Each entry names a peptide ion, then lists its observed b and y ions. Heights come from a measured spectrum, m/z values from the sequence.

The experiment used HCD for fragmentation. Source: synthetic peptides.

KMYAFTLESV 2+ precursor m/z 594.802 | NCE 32
118.086 490 y1
205.118 999 y2
260.143 30 b2
334.161 60 y3
371.683 20 b6^2
423.206 80 b3
494.243 140 b4
548.293 20 y5
641.312 260 b5
742.359 390 b6
766.398 20 y7
855.443 430 b7
984.486 330 b8
1071.518 90 b9

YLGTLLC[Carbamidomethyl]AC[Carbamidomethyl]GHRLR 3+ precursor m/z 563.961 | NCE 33
175.119 30 y1
277.155 60 b2
435.224 20 b4
515.245 50 y8^2
571.787 110 y9^2
628.329 90 y10^2
678.853 80 y11^2
707.364 999 y12^2
763.906 180 y13^2

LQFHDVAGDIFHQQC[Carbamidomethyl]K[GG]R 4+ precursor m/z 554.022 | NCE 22
175.119 10 y1
242.150 170 b2
263.642 20 b4^2
321.156 80 b5^2
370.690 130 b6^2
406.208 100 b7^2
417.206 10 y5^2
434.719 10 b8^2
449.219 20 y9^3
468.226 70 y10^3
485.735 20 y6^2
491.905 60 y11^3
492.233 90 b9^2
526.277 30 b4
548.775 20 b10^2
559.270 140 y7^2
577.287 10 y3
608.957 50 y14^3
615.812 100 y8^2
641.304 70 b5
657.980 999 y15^3
673.325 110 y9^2
690.838 20 b12^2
700.666 350 y16^3
701.836 599 y10^2
705.346 20 y4
737.354 500 y11^2
740.373 60 b6
786.889 60 y12^2
811.410 30 b7
833.405 20 y5
983.458 20 b9

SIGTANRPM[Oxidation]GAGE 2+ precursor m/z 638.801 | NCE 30
148.060 80 y1
201.123 410 b2
205.082 220 y2
258.145 130 b3
333.140 70 y4
359.193 80 b4
501.245 60 b10^2
538.743 130 y11^2
577.229 190 y6
700.374 100 b7
733.330 90 y7
847.373 230 y8
918.410 340 y9
944.462 60 b9
1019.457 130 y10
1076.479 999 y11

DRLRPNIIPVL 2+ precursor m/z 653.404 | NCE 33
132.102 70 y1
231.170 120 y2
272.135 70 b2
328.223 539 y3
376.712 140 b6^2
385.219 10 b3
433.254 280 b7^2
441.307 110 y4
489.796 679 b8^2
538.322 360 b9^2
541.320 100 b4
587.856 300 b10^2
595.890 999 y10^2
752.416 20 b6
765.487 10 y7
865.500 50 b7
921.588 30 y8
978.584 120 b8
1034.672 80 y9
1075.637 10 b9